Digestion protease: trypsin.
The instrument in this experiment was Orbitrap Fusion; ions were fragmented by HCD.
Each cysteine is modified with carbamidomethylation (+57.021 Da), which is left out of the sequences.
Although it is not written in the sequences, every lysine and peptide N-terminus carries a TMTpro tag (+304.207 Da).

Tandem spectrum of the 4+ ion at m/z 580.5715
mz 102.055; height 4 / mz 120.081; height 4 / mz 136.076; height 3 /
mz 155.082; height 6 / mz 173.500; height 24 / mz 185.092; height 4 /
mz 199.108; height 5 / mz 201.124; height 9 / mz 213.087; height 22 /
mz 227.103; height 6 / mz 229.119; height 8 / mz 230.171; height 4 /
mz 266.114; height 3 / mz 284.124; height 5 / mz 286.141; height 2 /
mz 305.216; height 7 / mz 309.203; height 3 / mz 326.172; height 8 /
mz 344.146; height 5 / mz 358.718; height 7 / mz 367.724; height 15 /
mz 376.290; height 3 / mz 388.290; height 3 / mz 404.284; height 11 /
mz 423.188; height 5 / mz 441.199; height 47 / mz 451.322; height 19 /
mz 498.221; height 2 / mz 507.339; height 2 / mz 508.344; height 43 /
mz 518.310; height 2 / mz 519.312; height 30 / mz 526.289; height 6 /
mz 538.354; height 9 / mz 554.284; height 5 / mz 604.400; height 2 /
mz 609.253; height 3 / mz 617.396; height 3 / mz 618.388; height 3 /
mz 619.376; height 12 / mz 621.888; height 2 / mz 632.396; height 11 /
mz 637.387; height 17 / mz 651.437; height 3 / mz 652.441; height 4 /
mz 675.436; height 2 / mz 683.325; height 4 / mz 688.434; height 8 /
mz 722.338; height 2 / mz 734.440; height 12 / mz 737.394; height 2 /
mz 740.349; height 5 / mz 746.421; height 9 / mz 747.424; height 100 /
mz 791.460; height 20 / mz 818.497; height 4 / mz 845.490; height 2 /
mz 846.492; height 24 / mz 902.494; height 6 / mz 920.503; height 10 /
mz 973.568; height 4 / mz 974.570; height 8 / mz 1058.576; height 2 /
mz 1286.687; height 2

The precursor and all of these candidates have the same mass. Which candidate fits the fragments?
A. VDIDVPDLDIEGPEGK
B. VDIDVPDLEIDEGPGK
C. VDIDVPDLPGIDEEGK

Option A. How many b and y ions match? 15 for A, 10 for B and 11 for C.

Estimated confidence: confident, 99%
Matched peaks:
m/z 102.055: imm E
m/z 155.082: int GP
m/z 185.092: int PD-CO
m/z 199.108: int PE-CO
m/z 201.124: int DI-CO
m/z 213.087: int PD
m/z 227.103: int PE
m/z 229.119: int DI
m/z 266.114: int EGP-H2O
m/z 284.124: int EGP
m/z 305.216: tag ion
m/z 326.172: int PDL
m/z 344.146: int DID
m/z 358.718: y4-H2O++
m/z 367.724: y4++
m/z 376.290: a1+
m/z 404.284: b1+
m/z 441.199: int PDLD
m/z 451.322: y1+
m/z 508.344: y2+
m/z 519.312: b2+
m/z 554.284: int PDLDI
m/z 604.400: a3+
m/z 619.376: y3-H2O+
m/z 632.396: b3+
m/z 637.387: y3+
m/z 683.325: int PDLDIE
m/z 734.440: y4+
m/z 737.394: y11++
m/z 747.424: b4+
m/z 791.460: y5+
m/z 818.497: a5+
m/z 846.492: b5+
m/z 902.494: y6-H2O+
m/z 920.503: y6+
m/z 1058.576: b7+
m/z 1286.687: b9+